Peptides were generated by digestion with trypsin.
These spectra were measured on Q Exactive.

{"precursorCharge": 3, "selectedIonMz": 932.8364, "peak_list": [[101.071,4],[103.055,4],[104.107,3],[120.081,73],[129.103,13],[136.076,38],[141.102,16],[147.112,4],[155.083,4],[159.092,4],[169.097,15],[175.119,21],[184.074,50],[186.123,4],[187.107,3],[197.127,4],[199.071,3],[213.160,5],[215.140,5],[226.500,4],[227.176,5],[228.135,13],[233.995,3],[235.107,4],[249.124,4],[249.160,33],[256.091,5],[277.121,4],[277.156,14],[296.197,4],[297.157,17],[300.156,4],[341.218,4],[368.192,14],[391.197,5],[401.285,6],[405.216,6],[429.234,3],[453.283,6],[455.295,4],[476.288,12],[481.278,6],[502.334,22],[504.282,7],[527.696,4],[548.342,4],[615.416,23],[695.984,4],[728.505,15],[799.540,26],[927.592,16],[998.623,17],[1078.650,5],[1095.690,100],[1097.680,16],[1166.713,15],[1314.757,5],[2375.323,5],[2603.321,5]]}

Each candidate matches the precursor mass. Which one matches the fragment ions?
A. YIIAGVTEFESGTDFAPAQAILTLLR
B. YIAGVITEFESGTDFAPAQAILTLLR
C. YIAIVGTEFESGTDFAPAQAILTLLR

Final answer: B, YIAGVITEFESGTDFAPAQAILTLLR.

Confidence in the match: 0.99
What each peak is:
- 1095.690: y10
- 120.081: Imm-F
- 136.076: Imm-Y
- 249.160: a2
- 799.540: y7
- 615.416: y5
- 502.334: y4
- 175.119: y1
- 998.623: y9
- 297.157: int. PAQ
- 927.592: y8
- 141.102: int. AP-CO
- 169.097: int. AP
- 728.505: y6
- 1166.713: y11
- 368.192: int. APAQ
- 277.156: b2
- 228.135: int. AGV
- 476.288: a5
- 504.282: b5
- 481.278: int. PAQAI
- 405.216: b4
- 401.285: y3
- 215.140: int. IT
- 1078.650: y10-NH3
- 227.176: int. IL
- 213.160: int. VI
- 341.218: int. IAGV
- 548.342: y10 2+
- 455.295: y8-H2O 2+
- 197.127: int. IT-H2O
- 101.071: Imm-Q